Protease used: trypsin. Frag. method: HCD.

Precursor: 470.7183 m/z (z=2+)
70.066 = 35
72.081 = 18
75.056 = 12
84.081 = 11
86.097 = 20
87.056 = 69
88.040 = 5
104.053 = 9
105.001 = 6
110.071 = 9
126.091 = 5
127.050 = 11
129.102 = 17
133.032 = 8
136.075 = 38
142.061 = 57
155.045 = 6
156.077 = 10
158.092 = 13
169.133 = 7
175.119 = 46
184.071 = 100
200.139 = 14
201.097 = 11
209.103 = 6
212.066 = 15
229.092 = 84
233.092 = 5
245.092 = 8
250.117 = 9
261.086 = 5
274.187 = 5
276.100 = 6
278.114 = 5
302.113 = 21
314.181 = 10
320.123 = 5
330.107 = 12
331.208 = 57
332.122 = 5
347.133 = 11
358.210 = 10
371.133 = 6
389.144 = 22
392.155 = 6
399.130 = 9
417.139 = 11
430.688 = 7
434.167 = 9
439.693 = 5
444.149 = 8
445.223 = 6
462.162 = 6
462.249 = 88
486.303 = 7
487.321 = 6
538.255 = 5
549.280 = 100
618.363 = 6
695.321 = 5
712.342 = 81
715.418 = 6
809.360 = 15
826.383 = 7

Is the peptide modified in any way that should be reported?
Yes. The peptide carries the following: carbamidomethylation on the N-terminus.

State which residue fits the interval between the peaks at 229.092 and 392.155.
Spacing 163.063 -> tyrosine (Y), residue mass 163.063.

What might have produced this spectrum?
(cam)-GNYSMGVR
Reliability: highly likely, 90%

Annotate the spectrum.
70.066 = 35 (?)
72.081 = 18 (immonium V)
75.056 = 12 (?)
84.081 = 11 (?)
86.097 = 20 (?)
87.056 = 69 (a1)
88.040 = 5 (?)
104.053 = 9 (immonium M)
105.001 = 6 (?)
110.071 = 9 (?)
126.091 = 5 (?)
127.050 = 11 (?)
129.102 = 17 (?)
133.032 = 8 (?)
136.075 = 38 (immonium Y)
142.061 = 57 (?)
155.045 = 6 (?)
156.077 = 10 (?)
158.092 = 13 (y1-NH3)
169.133 = 7 (?)
175.119 = 46 (y1)
184.071 = 100 (?)
200.139 = 14 (?)
201.097 = 11 (a2)
209.103 = 6 (?)
212.066 = 15 (b2-NH3)
229.092 = 84 (b2)
233.092 = 5 (?)
245.092 = 8 (?)
250.117 = 9 (NY-CO internal)
261.086 = 5 (?)
274.187 = 5 (y2)
276.100 = 6 (SMG internal)
278.114 = 5 (NY internal)
302.113 = 21 (?)
314.181 = 10 (y3-NH3)
320.123 = 5 (?)
330.107 = 12 (?)
331.208 = 57 (y3)
332.122 = 5 (?)
347.133 = 11 (?)
358.210 = 10 (?)
371.133 = 6 (?)
389.144 = 22 (?)
392.155 = 6 (b3)
399.130 = 9 (?)
417.139 = 11 (?)
430.688 = 7 (?)
434.167 = 9 (?)
439.693 = 5 (?)
444.149 = 8 (?)
445.223 = 6 (y4-NH3)
462.162 = 6 (b4-NH3)
462.249 = 88 (y4)
486.303 = 7 (?)
487.321 = 6 (?)
538.255 = 5 (?)
549.280 = 100 (y5)
618.363 = 6 (?)
695.321 = 5 (y6-NH3)
712.342 = 81 (y6)
715.418 = 6 (?)
809.360 = 15 (y7-NH3)
826.383 = 7 (y7)

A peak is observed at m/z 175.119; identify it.
The peak at m/z 175.119 is the ion y1, which here means the last residue (R), charge 1+.

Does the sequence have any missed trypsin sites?
It has none.

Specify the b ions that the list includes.
b2 and b3.

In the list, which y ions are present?
y1, y2, y3, y4, y5, y6 and y7.